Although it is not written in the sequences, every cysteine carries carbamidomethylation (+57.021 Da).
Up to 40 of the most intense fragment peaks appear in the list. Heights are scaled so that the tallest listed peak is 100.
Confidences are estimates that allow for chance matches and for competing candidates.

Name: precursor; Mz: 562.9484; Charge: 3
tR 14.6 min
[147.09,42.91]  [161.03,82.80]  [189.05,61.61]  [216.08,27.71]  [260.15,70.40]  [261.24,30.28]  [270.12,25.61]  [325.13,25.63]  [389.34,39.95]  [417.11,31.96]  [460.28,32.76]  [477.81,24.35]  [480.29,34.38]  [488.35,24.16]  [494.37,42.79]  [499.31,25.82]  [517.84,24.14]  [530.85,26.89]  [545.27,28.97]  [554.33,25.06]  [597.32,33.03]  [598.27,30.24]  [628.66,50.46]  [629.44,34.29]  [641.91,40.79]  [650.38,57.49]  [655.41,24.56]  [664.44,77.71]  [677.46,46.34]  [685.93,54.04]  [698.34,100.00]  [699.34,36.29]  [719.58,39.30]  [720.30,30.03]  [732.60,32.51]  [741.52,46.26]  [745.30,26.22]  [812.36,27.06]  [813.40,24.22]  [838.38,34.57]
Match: TSQASEEVR[Deamidated]THAEIK (90%)
Modified residues: citrullination on R9; Molecular formula: C69H115N21O28; Calculated monoisotopic mass: 1685.8220 Da; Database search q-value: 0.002; Source protein: Titin (TTN, Q8WZ42); Position in protein: 33955-33969
Fragment ions:
147.09  y1
161.03  a2
189.05  b2
260.15  y2
389.34  y3
417.11  b8²⁺
460.28  y4
477.81  y8²⁺
597.32  y5
685.93  y12²⁺
698.34  y6
699.34  y6 iso1

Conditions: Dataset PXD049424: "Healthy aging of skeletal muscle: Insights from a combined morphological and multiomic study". Sample species: Homo sapiens. Experimental condition: material: skeletal muscle biopsy; clinical group: healthy (no neuromuscular disorder); extract: whole tissue protein lysate, tryptic digest. Proteins were proteolysed with trypsin. Instrument = Orbitrap Fusion Lumos; fragmentation = HCD. MS2 resolution: low (0.5 m/z tolerance).